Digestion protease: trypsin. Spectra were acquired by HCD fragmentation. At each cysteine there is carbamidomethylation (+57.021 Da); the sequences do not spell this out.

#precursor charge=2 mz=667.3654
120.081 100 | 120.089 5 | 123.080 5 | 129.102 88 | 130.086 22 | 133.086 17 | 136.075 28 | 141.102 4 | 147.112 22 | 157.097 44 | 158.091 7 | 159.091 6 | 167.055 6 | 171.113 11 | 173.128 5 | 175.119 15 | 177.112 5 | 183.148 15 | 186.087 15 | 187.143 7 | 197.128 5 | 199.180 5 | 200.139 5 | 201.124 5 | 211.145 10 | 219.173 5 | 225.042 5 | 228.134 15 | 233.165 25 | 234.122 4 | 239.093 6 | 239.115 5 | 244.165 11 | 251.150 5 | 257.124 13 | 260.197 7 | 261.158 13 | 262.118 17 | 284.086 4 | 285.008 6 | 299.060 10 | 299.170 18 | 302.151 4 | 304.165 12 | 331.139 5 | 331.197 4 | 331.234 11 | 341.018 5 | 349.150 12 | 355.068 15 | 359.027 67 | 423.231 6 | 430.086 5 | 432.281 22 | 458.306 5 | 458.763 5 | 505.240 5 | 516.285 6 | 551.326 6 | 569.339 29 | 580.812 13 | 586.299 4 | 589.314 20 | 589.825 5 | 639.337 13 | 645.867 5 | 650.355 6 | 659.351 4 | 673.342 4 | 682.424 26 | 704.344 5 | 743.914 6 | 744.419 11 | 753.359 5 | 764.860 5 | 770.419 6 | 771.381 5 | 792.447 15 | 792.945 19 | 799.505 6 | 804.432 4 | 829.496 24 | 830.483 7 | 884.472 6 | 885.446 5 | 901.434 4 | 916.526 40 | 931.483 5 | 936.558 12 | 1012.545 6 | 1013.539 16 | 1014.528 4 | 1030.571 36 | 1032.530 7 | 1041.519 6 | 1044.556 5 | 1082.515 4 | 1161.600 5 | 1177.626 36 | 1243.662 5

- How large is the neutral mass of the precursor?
  By the relation M = (m/z − 1.00728) × 2, M is 1332.716 Da.

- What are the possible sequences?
  (+43.01)-IFNSFLHTALK - 99%

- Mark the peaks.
  120.08 is imm(F) | 129.10 is a1 | 130.09 is y1-17 | 147.11 is y1 | 157.10 is b1 | 233.17 is int. FL-28 | 234.12 is int. FN-28 | 239.12 is int. HT | 251.15 is int. LH | 260.20 is y2 | 261.16 is int. FL | 262.12 is int. FN | 304.17 is b2 | 331.14 is int. FNS-18 | 331.23 is y3 | 349.15 is int. FNS | 423.23 is int. LHTA | 432.28 is y4 | 458.76 is y8^2 | 505.24 is b4 | 551.33 is y5-18 | 569.34 is y5 | 580.81 is y10-17^2 | 682.42 is y6 | 829.50 is y7 | 916.53 is y8 | 1013.54 is y9-17 | 1030.57 is y9 | 1177.63 is y10

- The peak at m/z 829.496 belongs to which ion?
  The signal at m/z 829.496 is annotated y7: the last 7 residues (FLHTALK), charge 1+.

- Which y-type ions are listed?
  y1, y2, y3, y4, y5, y6, y7, y8, y9 and y10.

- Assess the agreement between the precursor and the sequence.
  Calculated m/z: 667.3668; error: -2.1 ppm.

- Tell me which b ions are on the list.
  b1, b2 and b4.